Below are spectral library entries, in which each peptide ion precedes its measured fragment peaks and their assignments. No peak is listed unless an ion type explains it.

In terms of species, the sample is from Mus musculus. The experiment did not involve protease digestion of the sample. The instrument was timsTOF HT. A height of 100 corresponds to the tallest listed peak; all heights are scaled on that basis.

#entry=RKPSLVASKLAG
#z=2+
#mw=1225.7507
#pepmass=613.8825
m/z	相対強度 (%)	帰属
285.205	4	b2
313.187	5	internal-KPS
329.217	4	internal-SKL
411.250	5	b8-18^2+
420.260	10	b8^2+
475.291	5	y5
475.298	6	b9-18^2+
484.306	58	b9^2+
531.843	48	b10-18^2+
535.835	5	y11^2+
540.848	100	b10^2+
546.326	4	y6
576.367	57	b11^2+
582.377	6	b5
604.871	8	prec-18^2+
681.437	12	b6
752.477	14	b7
839.509	15	b8
END
Estimated confidence: 0.99